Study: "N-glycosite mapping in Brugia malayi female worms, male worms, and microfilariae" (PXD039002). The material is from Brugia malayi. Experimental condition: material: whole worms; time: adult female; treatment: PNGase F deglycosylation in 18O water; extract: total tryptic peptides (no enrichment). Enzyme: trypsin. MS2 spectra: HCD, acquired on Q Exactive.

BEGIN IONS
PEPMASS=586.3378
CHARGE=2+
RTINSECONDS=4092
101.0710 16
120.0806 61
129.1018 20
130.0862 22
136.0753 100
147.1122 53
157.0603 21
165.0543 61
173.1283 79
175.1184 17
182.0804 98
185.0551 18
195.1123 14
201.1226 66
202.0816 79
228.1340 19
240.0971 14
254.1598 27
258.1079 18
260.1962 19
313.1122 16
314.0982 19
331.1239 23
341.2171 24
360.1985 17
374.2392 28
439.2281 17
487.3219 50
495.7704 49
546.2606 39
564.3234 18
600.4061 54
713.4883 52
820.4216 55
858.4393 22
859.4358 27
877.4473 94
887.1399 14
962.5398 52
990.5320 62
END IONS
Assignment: SNEQLILNLK 99%
Monoisotopic mass: 1170.6608 Da | Explained intensity: 32% | Measured neutral mass: 1170.661 Da
Peak annotations:
147.1122,y1
260.1962,y2
374.2392,y3
487.3219,y4
600.4061,y5
713.4883,y6
202.0816,b2
331.1239,b3
129.1018,y1-H2O
130.0862,y1-NH3
185.0551,b2-NH3
313.1122,b3-H2O
314.0982,b3-NH3
341.2171,internal ILN
101.0710,imm. Q